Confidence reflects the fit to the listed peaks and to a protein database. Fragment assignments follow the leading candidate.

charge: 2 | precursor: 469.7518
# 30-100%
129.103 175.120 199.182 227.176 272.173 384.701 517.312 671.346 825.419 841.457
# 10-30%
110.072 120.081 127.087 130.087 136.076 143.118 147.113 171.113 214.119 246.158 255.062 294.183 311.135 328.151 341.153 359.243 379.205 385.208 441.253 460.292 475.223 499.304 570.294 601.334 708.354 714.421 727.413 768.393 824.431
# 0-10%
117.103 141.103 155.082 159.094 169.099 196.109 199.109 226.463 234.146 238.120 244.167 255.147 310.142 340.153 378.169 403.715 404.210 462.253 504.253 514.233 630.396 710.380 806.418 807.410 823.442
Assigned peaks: 825.419 -> y7 | 671.346 -> y5 | 129.103 -> y1-18 | 384.701 -> y6(2+) | 120.081 -> F immonium | 147.113 -> y1 | 171.113 -> b2 | 768.393 -> y6 | 441.253 -> y3 | 294.183 -> y2 | 130.087 -> y1-17 | 328.151 -> internal PTE | 143.118 -> a2 | 570.294 -> y4 | 475.223 -> internal PTEF | 378.169 -> internal TEF | 310.142 -> internal PTE-18 | 404.210 -> y7-18(2+) | 807.410 -> y7-18
Peptide call: IGPTEFFK
Reliability: near certain
Modifications: none; Calculated mass: 937.4909 Da; Bonds covered: 7 of 7

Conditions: The peptides come from proteins digested with trypsin. Fragmentation was done with HCD.